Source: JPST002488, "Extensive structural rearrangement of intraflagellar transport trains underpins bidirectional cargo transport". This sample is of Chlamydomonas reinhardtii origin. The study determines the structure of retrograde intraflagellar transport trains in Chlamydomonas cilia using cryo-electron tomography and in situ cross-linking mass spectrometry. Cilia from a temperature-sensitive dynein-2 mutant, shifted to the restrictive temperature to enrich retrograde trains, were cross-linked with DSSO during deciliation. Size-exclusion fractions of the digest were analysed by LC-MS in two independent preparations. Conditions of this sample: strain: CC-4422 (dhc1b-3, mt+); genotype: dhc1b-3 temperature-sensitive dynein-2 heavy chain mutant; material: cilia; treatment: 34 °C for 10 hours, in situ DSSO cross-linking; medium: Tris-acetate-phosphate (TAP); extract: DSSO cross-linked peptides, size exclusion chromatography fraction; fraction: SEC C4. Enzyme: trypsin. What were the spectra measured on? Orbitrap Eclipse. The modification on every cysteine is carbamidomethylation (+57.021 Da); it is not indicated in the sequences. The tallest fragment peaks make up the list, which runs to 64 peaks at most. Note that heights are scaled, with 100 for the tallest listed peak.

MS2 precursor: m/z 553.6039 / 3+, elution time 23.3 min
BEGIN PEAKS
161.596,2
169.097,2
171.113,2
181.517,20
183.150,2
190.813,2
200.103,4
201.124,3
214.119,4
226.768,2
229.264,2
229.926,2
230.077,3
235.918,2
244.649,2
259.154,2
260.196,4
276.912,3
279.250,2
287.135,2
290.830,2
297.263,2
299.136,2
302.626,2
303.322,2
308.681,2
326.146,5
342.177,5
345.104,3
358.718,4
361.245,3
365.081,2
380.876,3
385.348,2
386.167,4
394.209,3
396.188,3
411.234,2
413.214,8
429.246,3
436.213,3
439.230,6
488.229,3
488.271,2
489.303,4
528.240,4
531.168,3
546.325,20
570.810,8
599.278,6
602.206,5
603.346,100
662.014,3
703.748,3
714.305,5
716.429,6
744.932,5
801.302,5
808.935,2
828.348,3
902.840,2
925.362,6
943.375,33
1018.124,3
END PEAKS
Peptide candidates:
* AAAQADADGGDIGGGATIK: 99%
Modified residues: none; Error: -0.5 ppm; Bond coverage: 13 of 18; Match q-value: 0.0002; Protein match: Flagellar associated protein (CHLRE_14g614850v5, A0A2K3CXH6); Protein positions: 747-765; Precursor neutral mass: 1657.790 Da
Identified fragments:
- y7, 603.35
- b11, 943.38
- y6, 546.33
- b5, 413.21
- y8, 716.43
- b7, 599.28
- b11-H2O, 925.36
- b4, 342.18
- b8, 714.31
- b6, 528.24
- int. AQ, 200.10
- int. AQAD, 386.17
- y2, 260.20
- y8^2, 358.72
- y5, 489.30
- b3, 214.12
- y3, 361.25
- b10, 828.35
- int. DGG, 230.08
- int. DGGD, 345.10
- b5-NH3, 396.19
- int. IG, 171.11
- int. GGAT, 287.14